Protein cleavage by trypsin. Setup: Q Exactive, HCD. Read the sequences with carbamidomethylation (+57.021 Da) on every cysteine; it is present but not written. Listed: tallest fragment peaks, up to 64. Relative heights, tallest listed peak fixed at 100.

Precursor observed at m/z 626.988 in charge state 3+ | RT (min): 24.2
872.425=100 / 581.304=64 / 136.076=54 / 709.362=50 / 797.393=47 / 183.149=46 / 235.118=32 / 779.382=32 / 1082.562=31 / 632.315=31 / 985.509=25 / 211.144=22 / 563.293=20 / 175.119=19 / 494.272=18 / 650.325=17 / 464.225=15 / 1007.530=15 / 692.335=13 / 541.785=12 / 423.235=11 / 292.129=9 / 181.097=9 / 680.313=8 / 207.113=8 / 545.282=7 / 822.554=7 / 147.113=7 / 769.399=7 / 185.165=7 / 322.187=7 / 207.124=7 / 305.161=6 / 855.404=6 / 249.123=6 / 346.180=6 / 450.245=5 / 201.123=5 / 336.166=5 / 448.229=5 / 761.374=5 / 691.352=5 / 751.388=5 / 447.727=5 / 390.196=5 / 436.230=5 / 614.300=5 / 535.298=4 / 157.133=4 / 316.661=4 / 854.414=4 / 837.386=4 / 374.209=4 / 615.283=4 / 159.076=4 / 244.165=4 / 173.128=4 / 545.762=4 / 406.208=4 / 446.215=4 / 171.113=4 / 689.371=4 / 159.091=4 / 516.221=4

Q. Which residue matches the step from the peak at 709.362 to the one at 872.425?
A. Observed difference: 163.063. Matching residue: tyrosine (Y). Residue mass: 163.063.

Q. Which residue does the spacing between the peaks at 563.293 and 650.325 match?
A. For a gap of 87.032, the match is serine (S), with residue mass 87.032.

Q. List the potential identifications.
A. PHTGAVSFPIYQSATFR 0.99

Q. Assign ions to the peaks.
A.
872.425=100 y7 / 581.304=64 y5 / 136.076=54 imm. Y / 709.362=50 y6 / 797.393=47 b8 / 183.149=46 internal PI-CO / 235.118=32 b2 / 779.382=32 b15 2+ / 1082.562=31 y9 / 632.315=31 b7-H2O / 985.509=25 y8 / 211.144=22 internal PI / 563.293=20 b6 / 175.119=19 y1 / 494.272=18 y4 / 650.325=17 b7 / 464.225=15 b5 / 1007.530=15 b10 / 692.335=13 y6-NH3 / 541.785=12 y9 2+ / 423.235=11 y3 / 292.129=9 internal YQ / 181.097=9 ? / 680.313=8 ? / 207.113=8 ? / 545.282=7 b6-H2O / 822.554=7 ? / 147.113=7 ? / 769.399=7 a8 / 185.165=7 ? / 322.187=7 y2 / 207.124=7 a2 / 305.161=6 y2-NH3 / 855.404=6 y7-NH3 / 249.123=6 internal TF / 346.180=6 y6-H2O 2+ / 450.245=5 ? / 201.123=5 ? / 336.166=5 b3 / 448.229=5 b9 2+ M+1 / 761.374=5 ? / 691.352=5 y6-H2O / 751.388=5 ? / 447.727=5 b9 2+ / 390.196=5 b8-H2O 2+ / 436.230=5 a5 / 614.300=5 ? / 535.298=4 a6 / 157.133=4 ? / 316.661=4 b7-H2O 2+ / 854.414=4 y7-H2O / 837.386=4 ? / 374.209=4 internal PIY / 615.283=4 ? / 159.076=4 internal TG / 244.165=4 ? / 173.128=4 ? / 545.762=4 ? / 406.208=4 y3-NH3 / 446.215=4 b5-H2O / 171.113=4 internal AV / 689.371=4 ? / 159.091=4 ? / 516.221=4 ?

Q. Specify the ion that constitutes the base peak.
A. m/z 872.425 is due to y7, that is, the last 7 residues (YQSATFR), charge 1+.

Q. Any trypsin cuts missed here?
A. None.

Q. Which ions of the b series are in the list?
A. b2, b3, b5, b6, b7, b8, b9, b10 and b15.